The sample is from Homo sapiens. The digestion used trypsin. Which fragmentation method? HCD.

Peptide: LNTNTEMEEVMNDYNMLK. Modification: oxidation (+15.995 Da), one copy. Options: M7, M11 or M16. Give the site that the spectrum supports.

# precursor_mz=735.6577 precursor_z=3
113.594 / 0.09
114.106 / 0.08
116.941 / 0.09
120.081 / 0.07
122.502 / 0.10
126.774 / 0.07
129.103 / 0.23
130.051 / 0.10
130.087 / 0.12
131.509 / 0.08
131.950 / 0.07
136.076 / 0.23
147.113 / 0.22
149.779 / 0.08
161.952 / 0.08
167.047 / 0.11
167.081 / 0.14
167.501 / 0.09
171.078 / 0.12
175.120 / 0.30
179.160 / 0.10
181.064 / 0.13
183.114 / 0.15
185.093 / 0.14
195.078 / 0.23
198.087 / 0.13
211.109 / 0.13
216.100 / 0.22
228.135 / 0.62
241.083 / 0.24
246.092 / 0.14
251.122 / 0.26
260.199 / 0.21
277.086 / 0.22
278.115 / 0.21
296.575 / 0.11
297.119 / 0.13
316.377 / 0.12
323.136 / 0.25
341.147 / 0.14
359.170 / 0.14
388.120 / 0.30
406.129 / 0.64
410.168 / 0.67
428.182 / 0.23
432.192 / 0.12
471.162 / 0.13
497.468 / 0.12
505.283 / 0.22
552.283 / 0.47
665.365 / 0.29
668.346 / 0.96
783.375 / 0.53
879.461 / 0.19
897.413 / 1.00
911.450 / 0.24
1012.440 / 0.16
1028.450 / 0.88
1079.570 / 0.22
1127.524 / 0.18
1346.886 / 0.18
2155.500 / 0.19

LNTNTEM[Oxidation]EEVMNDYNMLK, with M7 as the site. The ion evidence from y8 at 1028.450 and y9 at 1127.524 matches a modified M7 and not a modification on M11. Localization to M7 is in line with y5 at 668.346, y7 at 897.413 and y8 at 1028.450; localization to M16 is not.

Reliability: very strong, 99%
Peaks accounted for: 129.10 y1-H2O, 130.09 y1-NH3, 136.08 Y immonium, 147.11 y1, 211.11 b2-NH3, 228.14 b2, 260.20 y2, 388.12 internal EM[Oxidation]E-H2O, 406.13 internal EM[Oxidation]E, 505.28 y4, 668.35 y5, 783.38 y6, 897.41 y7, 1028.45 y8, 1127.52 y9